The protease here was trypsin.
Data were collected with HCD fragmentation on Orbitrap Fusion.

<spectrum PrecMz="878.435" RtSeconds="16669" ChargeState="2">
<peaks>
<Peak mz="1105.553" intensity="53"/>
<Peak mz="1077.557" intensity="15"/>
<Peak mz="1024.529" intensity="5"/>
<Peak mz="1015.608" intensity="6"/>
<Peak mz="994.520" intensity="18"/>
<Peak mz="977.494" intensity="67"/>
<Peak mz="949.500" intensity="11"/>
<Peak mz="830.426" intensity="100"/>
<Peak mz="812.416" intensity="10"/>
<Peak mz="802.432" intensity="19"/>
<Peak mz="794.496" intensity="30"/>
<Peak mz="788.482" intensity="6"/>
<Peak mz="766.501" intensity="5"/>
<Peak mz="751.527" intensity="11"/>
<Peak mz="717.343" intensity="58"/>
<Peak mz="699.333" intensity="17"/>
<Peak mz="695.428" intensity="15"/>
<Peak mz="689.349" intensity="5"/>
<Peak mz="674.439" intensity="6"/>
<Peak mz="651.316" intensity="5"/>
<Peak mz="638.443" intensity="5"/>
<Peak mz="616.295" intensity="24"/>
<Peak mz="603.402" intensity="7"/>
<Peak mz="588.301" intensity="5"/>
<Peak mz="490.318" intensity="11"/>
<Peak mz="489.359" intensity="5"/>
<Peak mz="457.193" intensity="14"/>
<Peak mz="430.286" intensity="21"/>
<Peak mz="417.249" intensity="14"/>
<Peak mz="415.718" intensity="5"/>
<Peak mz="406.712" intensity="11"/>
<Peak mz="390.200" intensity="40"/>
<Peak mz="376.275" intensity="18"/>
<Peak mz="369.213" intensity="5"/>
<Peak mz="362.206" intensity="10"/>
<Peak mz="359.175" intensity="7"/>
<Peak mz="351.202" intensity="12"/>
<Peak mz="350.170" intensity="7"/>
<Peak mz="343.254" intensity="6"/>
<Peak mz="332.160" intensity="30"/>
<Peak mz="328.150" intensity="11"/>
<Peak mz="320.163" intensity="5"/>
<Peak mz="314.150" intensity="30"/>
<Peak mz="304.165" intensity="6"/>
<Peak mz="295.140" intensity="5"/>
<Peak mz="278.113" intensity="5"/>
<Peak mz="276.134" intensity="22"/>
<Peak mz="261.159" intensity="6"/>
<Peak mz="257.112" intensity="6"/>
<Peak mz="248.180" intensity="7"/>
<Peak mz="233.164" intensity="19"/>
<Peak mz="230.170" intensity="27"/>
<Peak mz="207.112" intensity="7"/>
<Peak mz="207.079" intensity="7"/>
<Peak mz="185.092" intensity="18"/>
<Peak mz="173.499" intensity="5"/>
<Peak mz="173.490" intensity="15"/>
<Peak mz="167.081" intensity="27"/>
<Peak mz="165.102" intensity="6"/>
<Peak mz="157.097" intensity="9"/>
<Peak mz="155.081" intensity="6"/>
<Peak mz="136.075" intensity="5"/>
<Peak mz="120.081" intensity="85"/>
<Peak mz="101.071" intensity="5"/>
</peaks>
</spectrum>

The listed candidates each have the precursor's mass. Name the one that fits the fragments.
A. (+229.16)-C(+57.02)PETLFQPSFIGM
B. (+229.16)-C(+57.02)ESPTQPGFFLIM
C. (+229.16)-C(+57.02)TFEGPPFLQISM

Option A, (+229.16)-C(+57.02)PETLFQPSFIGM.

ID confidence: 99%
Interpreted peaks: b5 (830.426), immonium F (120.081), b6 (977.494), b4 (717.343), b7 (1105.553), b1 (390.200), int PSF-H2O (314.150), int PSF (332.160), int PS-H2O (167.081), tag ion (230.170), b3 (616.295), int FQ (276.134), int LF-CO (233.164), a5 (802.432), int PS (185.092), b4-H2O (699.333), a7 (1077.557), int PET (328.150), a6 (949.500), a1 (362.206), b5-H2O (812.416), int PS-CO (157.097), y2 (207.079), int LF (261.159), y3 (320.163), y6 (651.316), immonium Q (101.071), a3 (588.301), a4 (689.349)